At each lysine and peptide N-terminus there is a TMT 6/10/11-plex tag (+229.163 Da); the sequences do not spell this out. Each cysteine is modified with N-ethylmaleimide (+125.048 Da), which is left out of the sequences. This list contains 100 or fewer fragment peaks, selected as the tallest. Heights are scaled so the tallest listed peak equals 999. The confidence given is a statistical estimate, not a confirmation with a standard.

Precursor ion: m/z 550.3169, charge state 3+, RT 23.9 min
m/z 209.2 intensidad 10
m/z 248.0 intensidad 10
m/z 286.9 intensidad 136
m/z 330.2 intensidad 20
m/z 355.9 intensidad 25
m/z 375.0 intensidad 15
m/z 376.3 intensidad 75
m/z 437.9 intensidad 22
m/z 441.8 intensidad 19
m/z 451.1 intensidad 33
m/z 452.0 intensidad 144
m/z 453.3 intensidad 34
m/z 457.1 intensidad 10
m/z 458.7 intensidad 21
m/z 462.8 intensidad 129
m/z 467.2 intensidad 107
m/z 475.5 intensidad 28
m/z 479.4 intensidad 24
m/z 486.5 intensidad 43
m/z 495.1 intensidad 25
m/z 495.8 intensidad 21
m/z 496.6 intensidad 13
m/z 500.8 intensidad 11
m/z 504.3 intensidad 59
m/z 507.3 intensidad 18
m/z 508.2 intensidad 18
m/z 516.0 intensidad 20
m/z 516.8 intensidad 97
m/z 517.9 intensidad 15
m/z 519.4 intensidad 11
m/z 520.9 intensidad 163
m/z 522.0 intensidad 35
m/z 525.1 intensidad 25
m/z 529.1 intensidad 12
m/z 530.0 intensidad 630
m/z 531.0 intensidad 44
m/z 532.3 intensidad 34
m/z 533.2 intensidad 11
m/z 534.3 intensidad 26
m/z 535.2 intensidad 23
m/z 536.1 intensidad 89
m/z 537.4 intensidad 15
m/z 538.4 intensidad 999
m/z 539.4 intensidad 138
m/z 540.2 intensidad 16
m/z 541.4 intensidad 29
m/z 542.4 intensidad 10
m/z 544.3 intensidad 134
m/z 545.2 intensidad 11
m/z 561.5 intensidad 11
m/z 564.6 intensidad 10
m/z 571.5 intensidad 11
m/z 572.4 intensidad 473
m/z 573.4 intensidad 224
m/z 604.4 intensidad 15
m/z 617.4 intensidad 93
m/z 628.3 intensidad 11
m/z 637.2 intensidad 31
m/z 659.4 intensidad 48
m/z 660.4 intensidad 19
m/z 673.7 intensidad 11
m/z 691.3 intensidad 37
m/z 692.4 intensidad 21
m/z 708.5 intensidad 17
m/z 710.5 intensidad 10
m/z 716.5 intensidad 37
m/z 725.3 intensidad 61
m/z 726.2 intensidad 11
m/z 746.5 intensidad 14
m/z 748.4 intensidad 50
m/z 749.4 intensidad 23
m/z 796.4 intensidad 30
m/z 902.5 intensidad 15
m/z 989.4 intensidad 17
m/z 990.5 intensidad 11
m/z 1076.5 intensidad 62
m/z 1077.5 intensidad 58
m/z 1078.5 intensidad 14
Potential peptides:
- AVYQ[Deamidated]GPGSSPVK	0.80
Annotated peaks: 286.9 = y3(2+); 330.2 = y4(2+); 376.3 = y1; 452.0 = b7(2+); 475.5 = y2; 479.4 = y8(2+); 495.8 = b8(2+); 530.0 = b9-18(2+); 572.4 = y3; 573.4 = y3 isotope; 659.4 = y4; 660.4 = y4 isotope

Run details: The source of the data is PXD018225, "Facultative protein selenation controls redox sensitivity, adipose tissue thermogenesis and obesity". The origin of the sample is Mus musculus. Digestion was done with trypsin. Instrument and fragmentation method: LTQ Orbitrap Velos, CID. MS2 resolution: low (0.5 m/z tolerance).